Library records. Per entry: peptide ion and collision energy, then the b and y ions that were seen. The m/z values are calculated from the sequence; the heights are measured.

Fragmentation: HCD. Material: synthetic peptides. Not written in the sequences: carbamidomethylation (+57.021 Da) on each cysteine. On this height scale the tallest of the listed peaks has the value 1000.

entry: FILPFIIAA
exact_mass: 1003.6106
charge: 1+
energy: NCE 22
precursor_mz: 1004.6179
mass: [261.160,374.244,471.297,618.365,631.381,731.449,744.465,844.533,915.570]
i: [30,60,330,330,1000,990,210,780,500]
annotation: ["b2","b3","b4","b5","y6","b6","y7","b7","b8"]

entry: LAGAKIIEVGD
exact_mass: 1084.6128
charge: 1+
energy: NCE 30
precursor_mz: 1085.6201
mass: [185.128,242.150,313.187,441.282,554.366,667.450,773.440,796.493,895.561,901.499,952.583]
i: [20,160,320,340,1000,480,60,430,520,40,70]
annotation: ["b2","b3","b4","b5","b6","b7","y7","b8","b9","y9","b10"]

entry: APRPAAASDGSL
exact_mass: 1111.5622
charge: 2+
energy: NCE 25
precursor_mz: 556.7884
mass: [132.102,169.097,219.134,276.155,318.185,325.198,361.701,391.182,419.214,447.725,478.214,491.241,493.288,521.270,549.251,564.325,620.289,635.362,722.394,788.378,837.421,894.443,944.480,981.475]
i: [280,10,370,120,30,140,40,70,210,550,120,1000,100,50,70,270,20,430,290,70,370,590,20,410]
annotation: ["y1","b2","y2","y3","b7 2+","b3","b8 2+","y4","b9 2+","b10 2+","y5","b11 2+","b5","y11 2+","y6","b6","y7","b7","b8","y9","b9","b10","y10","b11"]

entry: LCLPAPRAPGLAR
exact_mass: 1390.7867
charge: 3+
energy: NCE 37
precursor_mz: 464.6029
mass: [175.119,274.122,416.262,419.256,454.775,503.301,513.314,517.284,559.843,584.352,639.859]
i: [460,280,50,130,60,1000,130,50,410,100,350]
annotation: ["y1","b2","y4","y8 2+","y9 2+","y10 2+","y5","b10 2+","y11 2+","y6","y12 2+"]

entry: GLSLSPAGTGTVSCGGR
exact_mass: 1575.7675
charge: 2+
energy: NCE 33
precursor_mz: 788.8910
mass: [171.113,175.119,258.145,289.162,371.229,449.193,458.261,536.225,560.264,603.780,635.293,736.341,793.362,894.410,951.431,1022.468,1119.521,1206.553,1319.637,1406.669]
i: [60,20,200,30,20,30,70,100,260,60,60,50,180,90,250,140,1000,280,20,10]
annotation: ["b2","y1","b3","y3","b4","y4","b5","y5","y12 2+","y13 2+","y6","y7","y8","y9","y10","y11","y12","y13","y14","y15"]

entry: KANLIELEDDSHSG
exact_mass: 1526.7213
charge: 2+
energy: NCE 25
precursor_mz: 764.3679
mass: [200.139,300.130,314.182,387.162,427.266,502.189,540.350,617.216,683.336,726.852,746.259,782.477,859.343,911.520,988.385,1026.547,1101.469,1141.573,1214.554,1228.606,1328.596,1399.634]
i: [180,220,140,370,200,180,470,170,940,1000,200,130,350,120,630,230,470,350,80,290,100,120]
annotation: ["b2","y3","b3","y4","b4","y5","b5","y6","b12 2+","b13 2+","y7","b7","y8","b8","y9","b9","y10","b10","y11","b11","y12","y13"]

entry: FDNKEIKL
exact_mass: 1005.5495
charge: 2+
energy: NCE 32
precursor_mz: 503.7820
mass: [132.102,260.197,263.103,372.734,373.281,377.146,430.248,438.235,502.324,505.241,630.419,634.283,744.461,747.367,859.488,875.462]
i: [530,820,550,370,210,160,350,170,160,330,200,1000,360,800,420,70]
annotation: ["y1","y2","b2","y6 2+","y3","b3","y7 2+","b7 2+","y4","b4","y5","b5","y6","b6","y7","b7"]

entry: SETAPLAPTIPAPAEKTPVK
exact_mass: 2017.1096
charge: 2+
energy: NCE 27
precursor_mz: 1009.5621
mass: [217.082,318.130,343.234,389.167,444.282,486.219,572.377,599.304,670.341,674.895,701.419,710.414,815.482,851.001,868.441,869.509,901.525,940.546,981.525,1037.599,1150.683,1251.731,1348.783,1419.821,1532.905,1629.957,1675.890]
i: [30,70,60,90,30,40,20,120,310,130,10,80,560,50,20,60,40,10,70,530,40,30,1000,120,20,120,10]
annotation: ["b2","b3","y3","b4","y4","b5","y5","b6","b7","y13 2+","y6","y14 2+","y16 2+","y17 2+","b9","y8","y18 2+","y9","b10","y10","y11","y12","y13","y14","y15","y16","b17"]

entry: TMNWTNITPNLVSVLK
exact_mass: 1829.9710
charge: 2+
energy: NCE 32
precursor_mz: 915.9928
mass: [147.113,233.095,260.197,347.138,359.265,435.276,446.297,533.218,545.366,634.265,658.450,748.308,772.493,861.392,869.545,962.440,970.593,1083.677,1197.720,1298.768,1484.847,1598.890]
i: [90,460,160,540,50,10,450,130,170,50,70,30,40,70,980,30,1000,280,460,490,100,40]
annotation: ["y1","b2","y2","b3","y3","y8 2+","y4","b4","y5","b5","y6","b6","y7","b7","y8","b8","y9","y10","y11","y12","y13","y14"]

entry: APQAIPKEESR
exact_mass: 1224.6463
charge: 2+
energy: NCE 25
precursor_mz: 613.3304
mass: [169.097,175.119,262.151,297.156,368.193,373.196,391.194,465.256,481.277,520.236,529.285,577.812,745.384,835.467,858.468,929.505,964.510,1057.564]
i: [40,20,160,70,260,20,30,20,410,20,160,310,1000,10,130,130,130,80]
annotation: ["b2","y1","y2","b3","b4","y6 2+","y3","y8 2+","b5","y4","y9 2+","y10 2+","y6","b8","y7","y8","b9","y9"]

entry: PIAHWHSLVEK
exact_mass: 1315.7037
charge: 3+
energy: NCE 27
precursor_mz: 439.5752
mass: [147.113,211.144,276.155,282.181,303.163,356.703,371.693,375.224,415.209,419.240,449.743,471.751,488.308,518.272,521.285,553.791,575.340,585.806,605.319,610.333,712.399,742.378,829.410,898.478,942.494,1035.537]
i: [250,160,160,60,20,150,160,80,220,150,110,250,80,400,140,1000,360,140,60,680,270,10,20,280,30,20]
annotation: ["y1","b2","y2","b3","b5 2+","y6 2+","b6 2+","y3","b7 2+","b4","y7 2+","b8 2+","y4","y8 2+","b9 2+","y9 2+","y5","b10 2+","b5","y10 2+","y6","b6","b7","y7","b8","y8"]